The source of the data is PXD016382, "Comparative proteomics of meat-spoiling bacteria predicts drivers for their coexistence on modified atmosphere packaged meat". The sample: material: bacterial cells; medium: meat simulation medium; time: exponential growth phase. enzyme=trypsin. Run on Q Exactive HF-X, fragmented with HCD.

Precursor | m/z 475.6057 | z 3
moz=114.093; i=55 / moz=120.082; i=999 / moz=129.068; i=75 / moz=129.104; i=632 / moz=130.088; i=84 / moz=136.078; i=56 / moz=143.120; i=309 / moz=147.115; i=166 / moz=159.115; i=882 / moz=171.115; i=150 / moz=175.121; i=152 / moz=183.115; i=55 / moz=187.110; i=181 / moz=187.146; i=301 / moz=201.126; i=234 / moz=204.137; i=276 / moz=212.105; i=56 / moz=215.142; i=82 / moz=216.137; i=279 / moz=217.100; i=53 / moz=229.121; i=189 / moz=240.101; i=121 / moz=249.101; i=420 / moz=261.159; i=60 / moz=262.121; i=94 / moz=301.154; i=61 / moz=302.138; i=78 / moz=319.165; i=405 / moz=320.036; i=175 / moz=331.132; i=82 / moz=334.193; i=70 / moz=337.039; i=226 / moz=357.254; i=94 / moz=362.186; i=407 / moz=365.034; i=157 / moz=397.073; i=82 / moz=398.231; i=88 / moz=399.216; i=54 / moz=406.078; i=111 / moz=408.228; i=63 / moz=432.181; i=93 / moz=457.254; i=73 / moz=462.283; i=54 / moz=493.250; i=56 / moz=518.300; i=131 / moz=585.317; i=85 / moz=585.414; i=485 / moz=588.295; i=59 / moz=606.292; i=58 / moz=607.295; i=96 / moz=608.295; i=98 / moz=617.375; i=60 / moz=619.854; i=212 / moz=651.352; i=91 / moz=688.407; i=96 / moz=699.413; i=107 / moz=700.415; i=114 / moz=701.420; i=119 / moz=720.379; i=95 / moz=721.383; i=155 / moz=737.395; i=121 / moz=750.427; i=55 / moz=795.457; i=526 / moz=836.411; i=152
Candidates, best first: {"SVDISKPISVSHR": 0.99}
Calculated mass: 1423.7783 Da
Error: +11.9 ppm
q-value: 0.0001
Measured neutral mass: 1423.795 Da
Order not fixed by the main ion series: S1-V2, I4-S5, P7-I8, S9-V10, S11-H12
Assigned peaks:
| m/z | ion |
|---|---|
| 159.115 | a2 |
| 175.121 | y1 |
| 187.110 | b2 |
| 302.138 | b3 |
| 398.231 | y7²⁺ |
| 399.216 | y3 |
| 462.283 | y8²⁺ |
| 585.317 | y5 |
| 619.854 | y11²⁺ |
| 795.457 | y7 |